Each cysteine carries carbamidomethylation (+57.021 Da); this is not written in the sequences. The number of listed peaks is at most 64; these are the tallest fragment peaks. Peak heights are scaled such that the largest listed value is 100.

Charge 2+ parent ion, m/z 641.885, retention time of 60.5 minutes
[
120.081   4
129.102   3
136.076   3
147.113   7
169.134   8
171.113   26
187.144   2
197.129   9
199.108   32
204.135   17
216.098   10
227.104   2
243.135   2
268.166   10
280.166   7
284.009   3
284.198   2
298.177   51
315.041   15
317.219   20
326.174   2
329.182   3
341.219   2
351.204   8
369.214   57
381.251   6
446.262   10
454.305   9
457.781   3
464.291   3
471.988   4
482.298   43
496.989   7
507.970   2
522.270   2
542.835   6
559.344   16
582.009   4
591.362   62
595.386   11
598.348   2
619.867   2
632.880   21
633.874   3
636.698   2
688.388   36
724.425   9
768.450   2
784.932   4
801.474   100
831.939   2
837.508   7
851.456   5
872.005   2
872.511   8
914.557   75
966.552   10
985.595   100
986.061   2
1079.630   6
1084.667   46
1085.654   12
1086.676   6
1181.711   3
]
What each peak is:
* 147.113 = y1 +K
* 204.135 = y2 +G
* 317.219 = y3 +L
* 446.262 = y4 +E
* 559.344 = y5 +L
* 688.388 = y6 +E
* 801.474 = y7 +I
* 914.557 = y8 +I
* 457.781 = y8^2
* 985.595 = y9 +A
* 1084.667 = y10 +V
* 542.835 = y10^2
* 1181.711 = y11 +P
* 591.362 = y11^2
* 199.108 = b2 +TP
* 298.177 = b3 +V
* 369.214 = b4 +A
* 482.298 = b5 +I
* 595.386 = b6 +I
* 724.425 = b7 +E
* 837.508 = b8 +L
* 966.552 = b9 +E
* 1079.630 = b10 +L
* 129.102 = y1-H2O
* 280.166 = b3-H2O
* 351.204 = b4-H2O
* 464.291 = b5-H2O
* 171.113 = a2
* 341.219 = a4
* 454.305 = a5
* 632.880 = p-H2O^2
* 169.134 = int. PV-CO
* 197.129 = int. PV
* 243.135 = int. IE
* 268.166 = int. PVA
* 284.198 = int. VAI
* 381.251 = int. PVAI
Top hit: TPVAIIELELGK, confident
PTMs: none; Elemental formula: C59H103N13O18; Matched intensity: 88%; Bond coverage: 11 of 11; Protein's organism: Homo sapiens; Measured neutral mass: 1281.755 Da

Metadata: Organism: Homo sapiens. The technique used to fragment the peptides was HCD.